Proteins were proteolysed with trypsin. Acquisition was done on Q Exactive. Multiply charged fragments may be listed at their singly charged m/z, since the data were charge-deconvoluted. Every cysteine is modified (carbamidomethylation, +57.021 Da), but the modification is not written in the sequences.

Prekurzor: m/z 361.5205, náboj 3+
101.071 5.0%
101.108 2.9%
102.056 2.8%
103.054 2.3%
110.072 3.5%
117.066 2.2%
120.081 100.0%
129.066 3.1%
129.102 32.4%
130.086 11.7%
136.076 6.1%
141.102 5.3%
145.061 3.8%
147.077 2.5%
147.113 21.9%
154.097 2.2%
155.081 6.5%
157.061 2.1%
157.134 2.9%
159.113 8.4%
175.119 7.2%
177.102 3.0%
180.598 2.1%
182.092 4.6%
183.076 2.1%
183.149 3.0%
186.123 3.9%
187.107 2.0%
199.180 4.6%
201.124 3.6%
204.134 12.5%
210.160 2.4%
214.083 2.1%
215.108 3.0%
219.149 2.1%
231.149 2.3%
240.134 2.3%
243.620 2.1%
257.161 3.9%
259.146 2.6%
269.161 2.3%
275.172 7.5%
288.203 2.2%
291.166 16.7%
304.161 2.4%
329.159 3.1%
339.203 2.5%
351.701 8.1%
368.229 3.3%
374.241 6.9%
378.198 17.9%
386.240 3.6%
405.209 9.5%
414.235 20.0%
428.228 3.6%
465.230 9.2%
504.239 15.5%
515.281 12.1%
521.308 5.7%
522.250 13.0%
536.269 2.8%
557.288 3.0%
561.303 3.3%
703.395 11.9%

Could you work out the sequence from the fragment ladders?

With m/z 361.5205 and charge 3+, the precursor has a neutral mass of 1081.540 Da.

y ions: C-terminus first, starting mass water plus a proton (19.018):
y1 147.113: +128.095 = K
y2 204.134: +57.021 = G
y3 291.166: +87.032 = S
y4 378.198: +87.032 = S
y5 465.230: +87.032 = S
y6 522.250: +57.020 = G
The whole peptide (MH+) lies 560.30 above the last y ion, matching an unassigned stretch

Reading the b ions from the N-terminus, with a proton (1.007) as the start:
b(n) 414.235: +413.228 = an unassigned stretch
b(n) 561.303: +147.068 = F

Combined: [413.228 Da]FGSSSGK. These steps give only the mass of each gap.

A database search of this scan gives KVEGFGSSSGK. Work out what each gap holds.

413.228 Da is KVEG, whose residues add up to 413.227.
The whole peptide comes to 1081.540 Da, against 1081.540 measured.

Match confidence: 0.99
Matched peaks:
m/z 101.11: a1
m/z 102.06: imm E
m/z 117.07: int(GS-CO)
m/z 120.08: imm F
m/z 129.10: y1-H2O
m/z 130.09: y1-NH3
m/z 145.06: int(GS)
m/z 147.11: y1
m/z 180.60: y4-H2O(2+)
m/z 186.12: y2-H2O
m/z 187.11: y2-NH3
m/z 204.13: y2
m/z 210.16: b2-H2O
m/z 291.17: y3
m/z 339.20: b3-H2O
m/z 378.20: y4
m/z 386.24: a4
m/z 414.24: b4
m/z 465.23: y5
m/z 504.24: y6-H2O
m/z 522.25: y6
m/z 561.30: b5